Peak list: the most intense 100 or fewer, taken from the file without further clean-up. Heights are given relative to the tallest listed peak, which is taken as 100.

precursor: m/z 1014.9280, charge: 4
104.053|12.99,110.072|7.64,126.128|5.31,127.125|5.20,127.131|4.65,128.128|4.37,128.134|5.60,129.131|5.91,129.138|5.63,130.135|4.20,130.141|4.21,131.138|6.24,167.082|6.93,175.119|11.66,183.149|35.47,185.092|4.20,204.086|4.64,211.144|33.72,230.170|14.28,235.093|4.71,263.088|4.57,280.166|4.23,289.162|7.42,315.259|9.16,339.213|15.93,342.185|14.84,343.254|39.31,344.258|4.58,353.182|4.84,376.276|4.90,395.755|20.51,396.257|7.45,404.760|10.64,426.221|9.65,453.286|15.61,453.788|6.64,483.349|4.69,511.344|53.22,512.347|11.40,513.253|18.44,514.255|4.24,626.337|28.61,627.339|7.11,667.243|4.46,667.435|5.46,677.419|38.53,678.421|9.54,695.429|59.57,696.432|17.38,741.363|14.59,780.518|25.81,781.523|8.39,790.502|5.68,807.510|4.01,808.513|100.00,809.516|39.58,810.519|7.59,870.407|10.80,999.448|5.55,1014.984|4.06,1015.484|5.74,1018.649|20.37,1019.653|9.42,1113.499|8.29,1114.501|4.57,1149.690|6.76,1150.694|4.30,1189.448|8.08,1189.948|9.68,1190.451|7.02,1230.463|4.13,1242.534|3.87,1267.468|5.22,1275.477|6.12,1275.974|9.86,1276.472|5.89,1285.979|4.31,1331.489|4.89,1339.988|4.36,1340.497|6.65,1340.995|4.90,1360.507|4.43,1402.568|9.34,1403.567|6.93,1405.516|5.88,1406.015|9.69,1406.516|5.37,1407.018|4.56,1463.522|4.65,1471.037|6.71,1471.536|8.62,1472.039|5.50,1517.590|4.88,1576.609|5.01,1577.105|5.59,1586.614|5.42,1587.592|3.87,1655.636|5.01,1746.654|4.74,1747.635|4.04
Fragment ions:
  175.12 y1
  289.16 y2
  426.22 y3
  513.25 y4
  626.34 y5
  741.36 y6
  870.41 y7
  999.45 y8
  1113.50 y9
  1242.53 y10
  1402.57 y11
  1517.59 y12
  343.25 b1
  511.34 b3
  695.43 b5
  808.51 b6
  1018.65 b8
  1149.69 b9
  1586.61 y13-H3PO4
  1746.65 y14-H3PO4
  1189.45 y20-H3PO4 2+
  1275.48 y22-H3PO4 2+
  1339.99 y23-H3PO4 2+
  1405.52 y24-H3PO4 2+
  1471.04 y25-H3PO4 2+
  677.42 b5-H2O
  790.50 b6-H2O
  315.26 a1
  483.35 a3
  667.44 a5
  780.52 a6
  167.08 int(PS-H2O)
  183.15 int(LP-CO)
  185.09 int(PS)
  211.14 int(LP)
  235.09 int(MM-CO)
  263.09 int(MM)
  342.19 int(PLM)
  353.18 int(PAPS)
  104.05 imm. M
  110.07 imm. H
  230.17 tag ion
  126.13 tag reporter
  127.13 tag reporter
  127.13 tag reporter
  128.13 tag reporter
  128.13 tag reporter
  129.13 tag reporter
  129.14 tag reporter
  130.14 tag reporter
  130.14 tag reporter
  131.14 tag reporter
  344.26 b1 13C
  512.35 b3 13C
  514.26 y4 13C
  627.34 y5 13C
  678.42 b5-H2O 13C
  696.43 b5 13C
  781.52 a6 13C
  809.52 b6 13C
  810.52 b6 13C2
  1019.65 b8 13C
  1114.50 y9 13C
  1150.69 b9 13C
  1189.95 y20-H3PO4 2+ 13C
  1190.45 y20-H3PO4 2+ 13C2
  1275.97 y22-H3PO4 2+ 13C
  1276.47 y22-H3PO4 2+ 13C2
  1340.50 y23-H3PO4 2+ 13C
  1341.00 y23-H3PO4 2+ 13C2
  1403.57 y11 13C
  1406.02 y24-H3PO4 2+ 13C
  1406.52 y24-H3PO4 2+ 13C2
  1407.02 y24-H3PO4 2+ 13C3
  1471.54 y25-H3PO4 2+ 13C
  1472.04 y25-H3PO4 2+ 13C2
ID: (tmt)-LPAPSLPLMMEGN(deam)GNGHEHC(cam)S(ph)DC(cam)ENEEDISHNR
Certainty: 75%
Not ruled out: (tmt)-LPAPSLPLMMEGNGN(deam)GHEHC(cam)S(ph)DC(cam)ENEEDISHNR (confidence 15%)
Protein: Glycylpeptide N-tetradecanoyltransferase 1 (Nmt1, Q8K1Q0)
Residues: 11-43
Protein's organism: Rattus norvegicus
Measured neutral mass: 4055.683 Da

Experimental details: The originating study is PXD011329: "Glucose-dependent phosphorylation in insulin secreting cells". Sample species: Rattus norvegicus. The sample: strain: INS-1E; material: cell lysate; medium: Krebs-Ringer bicarbonate HEPES buffer; extract: TiO2 phosphopeptide-enriched; multiplexed conditions: high glucose 16.7 mM and low glucose 2.5 mM at 5, 30 and 60 min. Digest: trypsin. The instrument used was LTQ Orbitrap Elite.